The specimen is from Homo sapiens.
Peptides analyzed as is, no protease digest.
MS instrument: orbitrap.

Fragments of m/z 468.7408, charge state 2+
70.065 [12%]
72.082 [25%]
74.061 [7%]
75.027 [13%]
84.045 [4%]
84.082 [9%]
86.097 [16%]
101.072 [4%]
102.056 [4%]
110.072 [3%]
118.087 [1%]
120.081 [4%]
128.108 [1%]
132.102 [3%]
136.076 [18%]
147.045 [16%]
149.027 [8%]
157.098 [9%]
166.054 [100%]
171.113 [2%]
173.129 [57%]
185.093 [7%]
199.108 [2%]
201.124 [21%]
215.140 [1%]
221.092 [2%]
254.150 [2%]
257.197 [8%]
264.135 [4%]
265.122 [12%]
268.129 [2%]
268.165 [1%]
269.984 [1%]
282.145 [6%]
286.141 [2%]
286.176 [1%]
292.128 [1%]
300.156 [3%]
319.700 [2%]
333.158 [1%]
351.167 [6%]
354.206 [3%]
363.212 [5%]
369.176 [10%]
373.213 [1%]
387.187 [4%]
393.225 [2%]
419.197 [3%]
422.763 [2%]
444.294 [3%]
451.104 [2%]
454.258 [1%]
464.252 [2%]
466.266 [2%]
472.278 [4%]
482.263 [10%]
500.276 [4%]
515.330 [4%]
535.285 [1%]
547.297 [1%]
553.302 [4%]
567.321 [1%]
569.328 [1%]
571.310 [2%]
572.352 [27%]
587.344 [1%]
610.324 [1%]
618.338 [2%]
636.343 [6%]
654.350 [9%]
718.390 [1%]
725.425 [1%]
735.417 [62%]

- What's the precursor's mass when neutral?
  Evaluating 2 × (m/z − 1.00728) gives 935.467 Da.

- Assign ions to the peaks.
  70.065: Imm-P, 72.082: Imm-V, 74.061: Imm-T, 86.097: Imm-L/I, 102.056: y1-CH4SO, 157.098: a2, 166.054: y1, 185.093: b2, 201.124: y2-CH4SO, 265.122: y2, 268.129: b3-H2O, 268.165: int. TIA-H2O, 282.145: int. PTT-H2O, 286.141: b3, 286.176: int. TIA, 300.156: int. PTT, 369.176: b4-H2O, 387.187: b4, 419.197: y4-H2O, 472.278: a5, 482.263: b5-H2O, 500.276: b5, 553.302: b6-H2O, 571.310: b6, 587.344: y6-CH4SO, 654.350: b7-H2O

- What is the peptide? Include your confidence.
  SPTTIATVM[Oxidation]
Confidence: 0.99
Not ruled out: none close

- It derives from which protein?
  Peroxisomal bifunctional enzyme (EHHADH, Q08426), residues 452 to 460.

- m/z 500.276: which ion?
  mz=500.276; ion=b5; description=the first 5 residues (SPTTI), charge 1+

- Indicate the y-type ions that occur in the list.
  y1 and y2.